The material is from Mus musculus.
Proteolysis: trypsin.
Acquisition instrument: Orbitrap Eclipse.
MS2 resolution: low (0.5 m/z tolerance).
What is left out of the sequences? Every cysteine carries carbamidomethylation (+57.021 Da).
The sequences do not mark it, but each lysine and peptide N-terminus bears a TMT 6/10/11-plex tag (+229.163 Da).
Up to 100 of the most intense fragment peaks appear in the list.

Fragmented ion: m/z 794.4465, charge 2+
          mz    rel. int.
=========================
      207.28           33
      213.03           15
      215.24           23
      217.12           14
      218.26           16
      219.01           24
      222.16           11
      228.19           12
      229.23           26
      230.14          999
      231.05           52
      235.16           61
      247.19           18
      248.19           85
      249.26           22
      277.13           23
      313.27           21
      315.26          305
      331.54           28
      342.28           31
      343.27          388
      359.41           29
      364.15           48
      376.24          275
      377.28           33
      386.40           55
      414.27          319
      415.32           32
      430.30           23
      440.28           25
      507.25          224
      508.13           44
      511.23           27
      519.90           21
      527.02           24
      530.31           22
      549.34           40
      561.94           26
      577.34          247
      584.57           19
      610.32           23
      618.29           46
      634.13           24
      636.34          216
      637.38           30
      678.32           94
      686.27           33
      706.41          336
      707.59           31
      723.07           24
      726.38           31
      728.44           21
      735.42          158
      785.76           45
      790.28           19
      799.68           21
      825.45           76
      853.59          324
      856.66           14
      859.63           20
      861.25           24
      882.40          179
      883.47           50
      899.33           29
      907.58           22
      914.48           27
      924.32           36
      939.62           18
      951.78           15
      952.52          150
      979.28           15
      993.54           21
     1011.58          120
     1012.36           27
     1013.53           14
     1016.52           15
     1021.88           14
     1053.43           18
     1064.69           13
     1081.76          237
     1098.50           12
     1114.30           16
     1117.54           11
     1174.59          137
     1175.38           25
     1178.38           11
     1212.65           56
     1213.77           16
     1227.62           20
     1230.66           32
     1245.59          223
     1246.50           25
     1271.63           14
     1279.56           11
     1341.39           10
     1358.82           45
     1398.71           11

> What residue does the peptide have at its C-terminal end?
Lysine, written K.

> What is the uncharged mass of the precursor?
1586.878 Da, found by subtracting 1.00728 from the m/z and multiplying the difference by 2.

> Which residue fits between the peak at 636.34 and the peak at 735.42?
Taking the difference yields 99.08, in agreement with valine (V), residue mass 99.07.

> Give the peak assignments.
y1 (376.24), y2 (507.25), y3 (636.34), y4 (735.42), y5 (882.40), y6 (1011.58), y7 (1174.59), y8 (1245.59), b1 (343.27), b2 (414.27), b3 (577.34), b4 (706.41), b5 (853.59), b6 (952.52), b7 (1081.76), b8 (1212.65), y3-H2O (618.29), y6-H2O (993.54), y8-H2O (1227.62), a1 (315.26), a2 (386.40), a3 (549.34), a4 (678.32), a5 (825.45), y1 13C (377.28), b2 13C (415.32), y2 13C (508.13), y3 13C (637.38), b4 13C (707.59), y5 13C (883.47), b8 13C (1213.77), y8 13C (1246.50)

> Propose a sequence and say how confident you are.
IAYEFVEMK
Confidence in the match: 99%
Close rivals: -